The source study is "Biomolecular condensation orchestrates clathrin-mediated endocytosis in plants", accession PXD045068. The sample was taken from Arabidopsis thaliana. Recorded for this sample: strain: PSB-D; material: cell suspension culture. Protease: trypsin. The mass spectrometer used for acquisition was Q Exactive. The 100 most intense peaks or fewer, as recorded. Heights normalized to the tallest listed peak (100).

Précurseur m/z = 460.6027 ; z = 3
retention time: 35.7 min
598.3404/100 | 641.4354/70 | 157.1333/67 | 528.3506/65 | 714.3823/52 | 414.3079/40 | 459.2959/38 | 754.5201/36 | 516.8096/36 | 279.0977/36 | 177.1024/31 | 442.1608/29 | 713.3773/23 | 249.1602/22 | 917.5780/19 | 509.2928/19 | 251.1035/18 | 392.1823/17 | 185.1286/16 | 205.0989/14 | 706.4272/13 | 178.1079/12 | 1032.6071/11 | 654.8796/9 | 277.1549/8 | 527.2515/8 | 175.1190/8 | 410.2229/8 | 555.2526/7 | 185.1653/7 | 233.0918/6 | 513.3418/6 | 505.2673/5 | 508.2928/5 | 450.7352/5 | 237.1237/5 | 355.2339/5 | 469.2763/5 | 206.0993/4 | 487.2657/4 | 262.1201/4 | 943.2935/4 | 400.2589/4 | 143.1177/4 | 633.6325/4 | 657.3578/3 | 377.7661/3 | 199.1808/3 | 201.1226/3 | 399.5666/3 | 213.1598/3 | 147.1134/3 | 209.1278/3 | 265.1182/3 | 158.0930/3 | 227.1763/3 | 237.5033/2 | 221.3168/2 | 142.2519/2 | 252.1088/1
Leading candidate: ALYDYLLNPK[+42.0470]K
How sure: fairly confident
Intensity explained: 66%
Bonds covered: 9 of 10
Observed mass: 1378.786 Da
Order not shown by the fragments: P9-K10
Annotation: 598.3404: y(9)^2, 641.4354: y(5), 157.1333: a(2), 528.3506: y(4), 414.3079: y(3), 754.5201: y(6), 516.8096: y(8)^2, 279.0977: YD internal, 442.1608: YDY internal, 249.1602: LY-CO internal, 917.5780: y(7), 251.1035: YD-CO internal, 392.1823: LYD internal, 185.1286: b(2), 1032.6071: y(8), 654.8796: y(10)^2, 277.1549: LY internal, 505.2673: DYLL internal, 508.2928: y(8)-NH3^2, 377.7661: y(6)^2, 199.1808: LL-CO internal, 147.1134: y(1), 227.1763: LL internal, 252.1088: YD-CO internal isotope